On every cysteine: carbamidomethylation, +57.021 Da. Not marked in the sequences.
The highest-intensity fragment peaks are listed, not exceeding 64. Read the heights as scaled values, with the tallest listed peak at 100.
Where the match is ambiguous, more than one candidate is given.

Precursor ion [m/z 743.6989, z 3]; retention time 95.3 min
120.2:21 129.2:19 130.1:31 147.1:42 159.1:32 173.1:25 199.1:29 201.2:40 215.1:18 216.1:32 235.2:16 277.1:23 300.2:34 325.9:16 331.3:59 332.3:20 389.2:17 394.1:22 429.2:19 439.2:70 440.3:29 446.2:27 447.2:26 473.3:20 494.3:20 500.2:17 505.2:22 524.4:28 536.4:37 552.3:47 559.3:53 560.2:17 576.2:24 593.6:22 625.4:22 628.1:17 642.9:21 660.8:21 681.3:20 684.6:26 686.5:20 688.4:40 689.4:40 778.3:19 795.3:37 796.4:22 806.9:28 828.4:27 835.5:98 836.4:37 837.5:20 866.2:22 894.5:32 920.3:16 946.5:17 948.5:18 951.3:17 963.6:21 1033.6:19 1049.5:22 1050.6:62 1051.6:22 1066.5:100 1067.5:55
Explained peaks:
  147.1 y1+
  331.3 y3+
  446.2 y4+
  559.3 y5+
  688.4 y6+
  835.5 y7+
  963.6 y8+
  1050.6 y9+
  439.2 b3+
  552.3 b4+
  795.3 b6+
  894.5 b7+
  1066.5 b9+
  129.2 y1-H2O+
  946.5 y8-NH3+
  778.3 b6-NH3+
  1049.5 b9-NH3+
  120.2 imm. F
  159.1 imm. W
  440.3 b3+ isotope
  560.2 y5+ isotope
  796.4 b6+ isotope
  836.4 y7+ isotope
  1051.6 y9+ isotope
  1067.5 b9+ isotope
Hits:
1. WDHIQDVGDISQFELDAIK - 99%
Elemental formula: C100H149N25O33 | Mass error: -0.0 ppm | Intensity explained: 52% | Bond coverage: 13 of 18 | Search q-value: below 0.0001 | Protein: Inorganic pyrophosphatase (ppa, I7FU54) | Organism: Mycolicibacterium smegmatis | Precursor neutral mass: 2228.075 Da | Residues the ladder does not order: W1-H3, Q5-D6, G8-D9, A17-I18

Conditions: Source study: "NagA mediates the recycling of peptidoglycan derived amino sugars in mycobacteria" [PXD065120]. The biological material was derived from Mycolicibacterium smegmatis. The digestion used trypsin. Instrument | Orbitrap Fusion. The fragment scans are low resolution (about ±0.5 m/z).